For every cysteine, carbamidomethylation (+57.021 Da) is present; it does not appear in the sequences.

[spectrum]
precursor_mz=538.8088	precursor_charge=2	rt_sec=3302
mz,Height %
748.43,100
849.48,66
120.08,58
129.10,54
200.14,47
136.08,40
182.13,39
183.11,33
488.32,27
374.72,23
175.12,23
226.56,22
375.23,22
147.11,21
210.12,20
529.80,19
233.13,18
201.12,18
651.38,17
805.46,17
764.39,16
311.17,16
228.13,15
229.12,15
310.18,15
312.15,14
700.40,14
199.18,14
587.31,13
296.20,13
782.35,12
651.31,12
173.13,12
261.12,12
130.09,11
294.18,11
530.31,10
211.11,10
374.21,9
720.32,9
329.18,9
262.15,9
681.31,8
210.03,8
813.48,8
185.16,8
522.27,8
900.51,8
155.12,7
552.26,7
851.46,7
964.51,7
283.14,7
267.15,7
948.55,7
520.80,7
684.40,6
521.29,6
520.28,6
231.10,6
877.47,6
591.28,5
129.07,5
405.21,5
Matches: {"QVTPYLLSR": "99%"}
Theoretical neutral mass: 1075.6026 Da
Error: +0.4 ppm
Intensity explained: 47%
Bonds covered: 8 of 8
Protein match: Pseudouridine-5'-phosphate glycosidase (psuG, H9UDN8)
Taxon: Fervidobacterium pennivorans
Peak annotations:
748.43,y6
849.48,y7
200.14,a2
136.08,Imm-Y
488.32,y4
374.72,y6^2
175.12,y1
375.23,y3
210.12,b2-18
529.80,p-18^2
233.13,internal PY-28
651.38,y5
311.17,b3-18
228.13,b2
312.15,b3-17
261.12,internal PY
211.11,b2-17
374.21,internal PYL
329.18,b3
262.15,y2
948.55,y8
Likely also present: LSLIETM(ox)VR (2+), giving b2 201.12, y4 522.27, y5 651.31, y6 764.39, y8 964.51

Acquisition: The sample derives from Fervidobacterium pennivorans DSM 9078. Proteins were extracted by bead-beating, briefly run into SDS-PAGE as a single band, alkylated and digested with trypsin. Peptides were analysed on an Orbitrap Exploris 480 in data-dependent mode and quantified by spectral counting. Protein cleavage by trypsin. Spectrometer: Orbitrap Exploris 480.